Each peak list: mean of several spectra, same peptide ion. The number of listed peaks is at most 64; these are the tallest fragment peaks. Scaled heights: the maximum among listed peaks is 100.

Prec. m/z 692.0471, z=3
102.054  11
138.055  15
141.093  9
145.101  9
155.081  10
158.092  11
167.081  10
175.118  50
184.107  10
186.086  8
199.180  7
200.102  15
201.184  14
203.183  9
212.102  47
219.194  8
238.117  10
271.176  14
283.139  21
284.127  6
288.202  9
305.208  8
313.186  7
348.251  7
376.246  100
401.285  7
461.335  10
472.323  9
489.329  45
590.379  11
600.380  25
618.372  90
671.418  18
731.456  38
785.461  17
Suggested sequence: [iTRAQ8plex]-AIELPNAM[Oxidation]ENAGAALIR
Confidence: 99%
PTMs: an iTRAQ 8-plex tag on the N-terminus and oxidation on M8
Chemical formula: C82[13C]7H152N25[15N]O28S
Calculated mass: 2073.1195 Da
Matched intensity: 84%
Bonds covered: 11 of 16
From protein: Chaperonin 60 subunit alpha 1, chloroplastic (CPN60A1, P21238)
Position in protein: 103-119
Taxon: Arabidopsis thaliana
What each peak is:
  102.054 imm. E
  158.092 y1-NH3
  175.118 y1
  184.107 int. PN-CO
  186.086 int. NA
  200.102 int. AGA
  212.102 int. PN
  271.176 y2-NH3
  283.139 int. PNA
  288.202 y2
  305.208 cleaved tag
  313.186 int. GAAL
  348.251 a1
  376.246 b1
  401.285 y3
  461.335 a2
  472.323 y4
  489.329 b2
  590.379 a3
  600.380 y6
  618.372 b3
  671.418 y7
  731.456 b4
  785.461 y8

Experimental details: The sample under study is from Arabidopsis thaliana. Ions fragmented via HCD.